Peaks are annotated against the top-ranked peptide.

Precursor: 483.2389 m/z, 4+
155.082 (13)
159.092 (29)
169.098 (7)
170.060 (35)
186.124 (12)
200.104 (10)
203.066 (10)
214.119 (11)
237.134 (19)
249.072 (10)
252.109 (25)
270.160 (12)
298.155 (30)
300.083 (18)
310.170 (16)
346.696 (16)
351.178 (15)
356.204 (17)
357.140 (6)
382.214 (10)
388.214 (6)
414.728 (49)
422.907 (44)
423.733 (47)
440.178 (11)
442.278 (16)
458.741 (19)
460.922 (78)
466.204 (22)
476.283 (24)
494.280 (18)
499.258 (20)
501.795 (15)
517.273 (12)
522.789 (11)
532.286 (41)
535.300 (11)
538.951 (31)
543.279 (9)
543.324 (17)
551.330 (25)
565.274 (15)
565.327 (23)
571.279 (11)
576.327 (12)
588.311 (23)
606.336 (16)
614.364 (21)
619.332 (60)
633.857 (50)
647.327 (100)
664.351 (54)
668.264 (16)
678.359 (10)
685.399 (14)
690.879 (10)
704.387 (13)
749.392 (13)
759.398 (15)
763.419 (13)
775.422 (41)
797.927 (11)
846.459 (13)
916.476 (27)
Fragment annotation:
mz,ion
249.07,y2 +DD
200.10,b2 +AQ
356.20,b3 +R
647.33,b6 +AGY
775.42,b7 +K
388.21,b7^2
846.46,b8 +A
423.73,b8^2
565.33,b11^2 +AIV
633.86,b12^2 +H
422.91,b12^3
690.88,b13^2 +N
460.92,b13^3
797.93,b15^2 +VD
532.29,b15^3
414.73,b8-H2O^2
619.33,a6
351.18,internal-VHN
466.20,internal-HNVD
Shortlist:
#1 AQRAGYKAAIVHNVDSDD (90%)
Elemental formula: C81H128N26O29
Calculated monoisotopic mass: 1928.9341 Da
Intensity explained: 45%
Cleavages seen: 10 of 17
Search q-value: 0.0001
Protein match: E3 ubiquitin-protein ligase RNF13 (Rnf13, O54965)
Taxon: Mus musculus
Neutral mass: 1928.926 Da
Order not shown by the fragments: A1-Q2, A4-Y6, A9-V11, V14-D15

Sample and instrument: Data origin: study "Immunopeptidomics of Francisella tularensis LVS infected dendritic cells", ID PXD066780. Keep in mind that nobody digested this sample with a protease before measuring it. The measurements were made on Q Exactive.